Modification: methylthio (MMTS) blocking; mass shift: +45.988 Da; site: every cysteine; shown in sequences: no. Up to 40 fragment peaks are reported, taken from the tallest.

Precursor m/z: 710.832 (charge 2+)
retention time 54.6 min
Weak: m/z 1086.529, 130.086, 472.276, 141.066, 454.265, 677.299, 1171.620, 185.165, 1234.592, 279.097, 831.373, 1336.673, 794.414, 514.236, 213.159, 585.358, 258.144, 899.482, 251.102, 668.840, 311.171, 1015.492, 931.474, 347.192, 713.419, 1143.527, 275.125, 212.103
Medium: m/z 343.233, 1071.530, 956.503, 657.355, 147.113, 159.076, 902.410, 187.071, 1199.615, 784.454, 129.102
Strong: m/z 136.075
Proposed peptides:
1. GEYDGDAQIEPVK (prob. 99%)
Modified residues: none
Monoisotopic mass: 1419.6518 Da
Share of listed intensity explained: 62%
Protein match: RRM domain-containing protein (AXG93_203s1170, A0A176VK52)
Location: 197-209
Assignments: 147.11 y1, 343.23 y3, 472.28 y4, 585.36 y5, 713.42 y6, 784.45 y7, 899.48 y8, 956.50 y9, 1071.53 y10, 1234.59 y11, 187.07 b2, 129.10 y1-H2O, 130.09 y1-NH3, 454.27 y4-H2O, 159.08 a2, 251.10 int YD-CO, 279.10 int YD, 136.08 immonium Y
Probable co-eluting peptide: RDQNYPGAIAIHHPNVAEK, charge 3, m/z 710.70; its peaks: 347.19 y3, 514.24 b4, 657.36 y6, 677.30 b5, 794.41 y7, 831.37 b7, 902.41 b8, 931.47 y8, 1015.49 b9, 1086.53 b10, 1199.62 b11, 1336.67 b12

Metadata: Organism: Marchantia polymorpha. Proteolytic enzyme: trypsin. Fragmentation was carried out by HCD, with Orbitrap Exploris 480 as the instrument.